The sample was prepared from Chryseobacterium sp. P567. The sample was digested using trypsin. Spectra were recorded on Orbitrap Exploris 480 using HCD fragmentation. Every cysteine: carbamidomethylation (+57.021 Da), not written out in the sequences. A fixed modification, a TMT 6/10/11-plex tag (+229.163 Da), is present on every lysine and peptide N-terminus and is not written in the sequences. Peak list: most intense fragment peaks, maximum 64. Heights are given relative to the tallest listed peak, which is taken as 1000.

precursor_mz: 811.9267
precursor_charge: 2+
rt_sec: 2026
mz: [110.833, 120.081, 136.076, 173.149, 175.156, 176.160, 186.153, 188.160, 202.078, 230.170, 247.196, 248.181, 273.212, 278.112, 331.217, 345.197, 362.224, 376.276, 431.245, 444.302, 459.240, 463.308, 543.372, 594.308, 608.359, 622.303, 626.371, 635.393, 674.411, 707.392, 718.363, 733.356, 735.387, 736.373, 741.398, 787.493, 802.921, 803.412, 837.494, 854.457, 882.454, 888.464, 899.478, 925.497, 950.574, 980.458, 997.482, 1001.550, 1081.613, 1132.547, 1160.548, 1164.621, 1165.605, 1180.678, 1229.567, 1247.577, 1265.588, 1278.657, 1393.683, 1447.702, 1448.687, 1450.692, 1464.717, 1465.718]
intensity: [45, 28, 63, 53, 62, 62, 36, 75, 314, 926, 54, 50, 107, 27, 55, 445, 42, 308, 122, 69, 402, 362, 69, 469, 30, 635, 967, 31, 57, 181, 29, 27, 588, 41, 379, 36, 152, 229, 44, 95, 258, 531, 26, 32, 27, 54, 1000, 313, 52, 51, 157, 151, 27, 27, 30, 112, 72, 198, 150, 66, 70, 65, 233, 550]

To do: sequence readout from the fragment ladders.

In neutral form, the 2+ precursor at m/z 811.9267 has a mass of 1621.839 Da.

The y series is read from the C-terminus and starts from water plus a proton (19.018):
y1 376.276: +357.258 = K(+229.16)
y2 463.308: +87.032 = S
y3 626.371: +163.063 = Y
y4 741.398: +115.027 = D
y5 888.464: +147.066 = F
y6 1001.550: +113.086 = L/I
y7 1164.621: +163.071 = Y
y8 1278.657: +114.036 = N
Step from the last y ion to MH+: 344.19 = D with the terminal +229.16

b series from the N-terminal end, starting value H+ (1.007):
b1 345.197: +344.190 = D with the terminal +229.16
b2 459.240: +114.043 = N
b3 622.303: +163.063 = Y
b4 735.387: +113.084 = L/I
b5 882.454: +147.067 = F
b6 997.482: +115.028 = D
b7 1160.548: +163.066 = Y
b8 1247.577: +87.029 = S
From the final b ion to the whole peptide (MH+ minus water): 357.26 = K(+229.16)

The sequence assigned to this spectrum is DNYLFDYSK, and its computed mass is 1621.839 Da. These steps cannot tell L from I.

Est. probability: 99%
Assigned peaks: y1 at 376.276 | y2 at 463.308 | y3 at 626.371 | y4 at 741.398 | y5 at 888.464 | y6 at 1001.550 | y7 at 1164.621 | y8 at 1278.657 | b1 at 345.197 | b2 at 459.240 | b3 at 622.303 | b4 at 735.387 | b5 at 882.454 | b6 at 997.482 | b7 at 1160.548 | b8 at 1247.577 | y3-H2O at 608.359 | b4-NH3 at 718.363 | b6-NH3 at 980.458 | b8-H2O at 1229.567 | a2 at 431.245 | a3 at 594.308 | a4 at 707.392 | a5 at 854.457 | a7 at 1132.547 | precursor-H2O++ at 802.921 | precursor-NH3++ at 803.412 | NY internal at 278.112 | immonium F at 120.081 | immonium Y at 136.076 | cleaved tag at 230.170